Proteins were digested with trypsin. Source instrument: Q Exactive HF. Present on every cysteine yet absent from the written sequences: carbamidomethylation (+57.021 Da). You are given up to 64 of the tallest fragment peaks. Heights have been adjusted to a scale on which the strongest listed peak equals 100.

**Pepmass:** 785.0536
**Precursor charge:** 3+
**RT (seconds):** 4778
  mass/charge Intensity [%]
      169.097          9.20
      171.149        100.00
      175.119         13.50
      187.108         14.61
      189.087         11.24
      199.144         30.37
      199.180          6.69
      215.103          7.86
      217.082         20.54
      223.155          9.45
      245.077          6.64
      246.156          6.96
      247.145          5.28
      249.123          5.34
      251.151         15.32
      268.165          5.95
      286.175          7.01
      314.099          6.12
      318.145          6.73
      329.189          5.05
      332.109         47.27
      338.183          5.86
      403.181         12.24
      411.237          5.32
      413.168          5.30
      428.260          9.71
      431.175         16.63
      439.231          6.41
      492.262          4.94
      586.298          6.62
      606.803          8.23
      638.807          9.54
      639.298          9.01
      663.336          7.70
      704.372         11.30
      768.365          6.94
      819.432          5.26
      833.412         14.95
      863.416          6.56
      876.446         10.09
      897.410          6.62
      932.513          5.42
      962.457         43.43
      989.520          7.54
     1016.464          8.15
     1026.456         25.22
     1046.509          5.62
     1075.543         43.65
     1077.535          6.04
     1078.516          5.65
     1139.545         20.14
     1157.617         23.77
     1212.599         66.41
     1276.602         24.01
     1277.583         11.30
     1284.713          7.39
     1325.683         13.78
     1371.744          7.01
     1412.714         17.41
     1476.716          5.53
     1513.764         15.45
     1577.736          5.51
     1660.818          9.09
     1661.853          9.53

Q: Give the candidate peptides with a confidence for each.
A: VVSEDVFTSIHIEEFEVM[+15.9949]AR (prob. 0.99)

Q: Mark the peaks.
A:
m/z 175.119: y1+
m/z 246.156: y2+
m/z 492.262: y4+
m/z 768.365: y6+
m/z 897.410: y7+
m/z 1026.456: y8+
m/z 1139.545: y9+
m/z 1276.602: y10+
m/z 638.807: y10++
m/z 1476.716: y12+
m/z 1577.736: y13+
m/z 199.144: b2+
m/z 286.175: b3+
m/z 1077.535: b10+
m/z 428.260: y4-CH4SO+
m/z 704.372: y6-CH4SO+
m/z 833.412: y7-CH4SO+
m/z 962.457: y8-CH4SO+
m/z 1075.543: y9-CH4SO+
m/z 1212.599: y10-CH4SO+
m/z 606.803: y10-CH4SO++
m/z 1325.683: y11-CH4SO+
m/z 1412.714: y12-CH4SO+
m/z 1513.764: y13-CH4SO+
m/z 268.165: b3-H2O+
m/z 171.149: a2+
m/z 314.099: internal SED-H2O
m/z 332.109: internal SED
m/z 338.183: internal SIH
m/z 431.175: internal VSED
m/z 439.231: internal TSIH